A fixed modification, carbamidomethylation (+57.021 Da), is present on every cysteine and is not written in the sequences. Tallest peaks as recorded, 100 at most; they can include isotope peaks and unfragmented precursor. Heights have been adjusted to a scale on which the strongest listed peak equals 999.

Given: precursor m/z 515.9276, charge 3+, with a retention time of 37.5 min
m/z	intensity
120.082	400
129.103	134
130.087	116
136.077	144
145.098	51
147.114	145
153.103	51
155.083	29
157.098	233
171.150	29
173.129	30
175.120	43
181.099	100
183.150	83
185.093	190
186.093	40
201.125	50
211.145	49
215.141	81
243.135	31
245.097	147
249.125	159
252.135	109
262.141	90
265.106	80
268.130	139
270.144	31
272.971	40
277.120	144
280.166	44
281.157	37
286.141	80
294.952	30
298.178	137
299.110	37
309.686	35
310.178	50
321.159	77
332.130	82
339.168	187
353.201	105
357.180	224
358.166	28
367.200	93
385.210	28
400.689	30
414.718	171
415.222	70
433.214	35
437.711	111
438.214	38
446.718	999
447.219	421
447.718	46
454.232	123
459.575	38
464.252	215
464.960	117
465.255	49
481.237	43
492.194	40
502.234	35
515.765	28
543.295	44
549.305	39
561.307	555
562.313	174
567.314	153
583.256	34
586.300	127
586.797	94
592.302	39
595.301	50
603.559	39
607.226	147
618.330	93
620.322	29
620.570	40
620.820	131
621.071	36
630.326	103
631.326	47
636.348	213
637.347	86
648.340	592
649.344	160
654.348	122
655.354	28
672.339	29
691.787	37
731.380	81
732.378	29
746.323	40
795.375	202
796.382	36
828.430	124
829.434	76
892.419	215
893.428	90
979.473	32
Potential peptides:
#1 SPTAPLSPM(ox)SPPGYK 99%
Precursor mass error: +4.2 ppm
Protein's organism: Homo sapiens
Measured neutral mass: 1544.761 Da
Interpreted peaks: {"446.718": "y8++", "648.340": "y6", "561.307": "y5", "447.219": "y8++ isotope", "157.098": "a2", "357.180": "b4", "464.252": "y4", "795.375": "y7", "185.093": "b2", "339.168": "b4-H2O", "562.313": "y5 isotope", "414.718": "y8-CH4SO++", "649.344": "y6 isotope", "567.314": "b6", "245.097": "internal-PM(ox)", "147.114": "y1", "136.077": "imm(Y)", "268.130": "b3-H2O", "298.178": "internal-PLS", "129.103": "y1-H2O", "586.300": "y11-H2O++", "828.430": "y8-CH4SO", "454.232": "b5", "654.348": "b7", "130.087": "y1-NH3", "437.711": "y8-H2O++", "252.135": "internal-PPG", "630.326": "y6-H2O", "586.797": "y11-H2O++ isotope", "367.200": "y3", "183.150": "internal-PL-CO", "332.130": "internal-SPM(ox)", "731.380": "y7-CH4SO", "286.141": "b3", "829.434": "y8-CH4SO isotope", "415.222": "y8-CH4SO++ isotope", "310.178": "y2", "595.301": "y11++", "201.125": "internal-LS", "211.145": "internal-PL", "465.255": "y4 isotope", "631.326": "y6-H2O isotope", "447.718": "y8++ 2nd isotope", "280.166": "internal-PLS-H2O", "549.305": "b6-H2O", "438.214": "y8-H2O++ isotope", "281.157": "y5++", "796.382": "y7 isotope", "583.256": "internal-PM(ox)SPPG", "270.144": "internal-PTA", "173.129": "internal-LS-CO", "732.378": "y7-CH4SO isotope", "155.083": "internal-PG", "672.339": "y13-H2O++", "655.354": "b7 isotope"}

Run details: Organism of origin: Homo sapiens. The peptide ions were fragmented by HCD.